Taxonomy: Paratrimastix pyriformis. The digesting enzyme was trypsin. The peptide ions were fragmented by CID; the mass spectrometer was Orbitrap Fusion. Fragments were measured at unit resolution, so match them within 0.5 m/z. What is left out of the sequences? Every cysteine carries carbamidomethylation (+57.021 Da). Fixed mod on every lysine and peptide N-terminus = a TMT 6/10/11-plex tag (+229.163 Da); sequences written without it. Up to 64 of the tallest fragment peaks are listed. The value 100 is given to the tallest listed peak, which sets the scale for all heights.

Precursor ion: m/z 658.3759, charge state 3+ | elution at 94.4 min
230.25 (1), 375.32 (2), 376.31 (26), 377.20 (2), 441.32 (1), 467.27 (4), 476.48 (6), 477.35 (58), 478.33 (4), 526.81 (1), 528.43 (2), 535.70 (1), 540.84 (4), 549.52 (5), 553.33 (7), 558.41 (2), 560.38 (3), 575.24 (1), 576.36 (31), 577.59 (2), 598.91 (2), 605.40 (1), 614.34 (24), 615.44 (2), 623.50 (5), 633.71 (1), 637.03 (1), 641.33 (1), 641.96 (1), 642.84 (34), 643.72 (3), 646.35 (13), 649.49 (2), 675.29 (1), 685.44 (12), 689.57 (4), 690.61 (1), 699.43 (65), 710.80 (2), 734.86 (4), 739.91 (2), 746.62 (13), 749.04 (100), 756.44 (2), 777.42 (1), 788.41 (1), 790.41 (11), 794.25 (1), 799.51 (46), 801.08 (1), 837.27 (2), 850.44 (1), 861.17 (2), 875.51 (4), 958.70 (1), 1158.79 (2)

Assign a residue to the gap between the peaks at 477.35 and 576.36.
The separation is 99.01, consistent with valine (V) at residue mass 99.07.

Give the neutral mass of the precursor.
Computed: 1972.106 Da. Method: (m/z − 1.00728) × 3.

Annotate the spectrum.
m/z 376.31: y1+
m/z 377.20: y1+ 13C
m/z 467.27: b7-H2O++
m/z 476.48: b7++
m/z 477.35: y2+
m/z 478.33: y2+ 13C
m/z 540.84: b8-H2O++
m/z 553.33: b3+
m/z 576.36: y3+
m/z 614.34: b9++
m/z 642.84: b10++
m/z 689.57: y4+
m/z 690.61: y4+ 13C
m/z 699.43: b11++
m/z 710.80: y11++
m/z 746.62: y5+
m/z 749.04: b12++
m/z 790.41: b13-H2O++
m/z 799.51: b13++
m/z 875.51: y6+

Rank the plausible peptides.
SHVPAETFEGLVTK
Conf.: 99%
Other contenders: none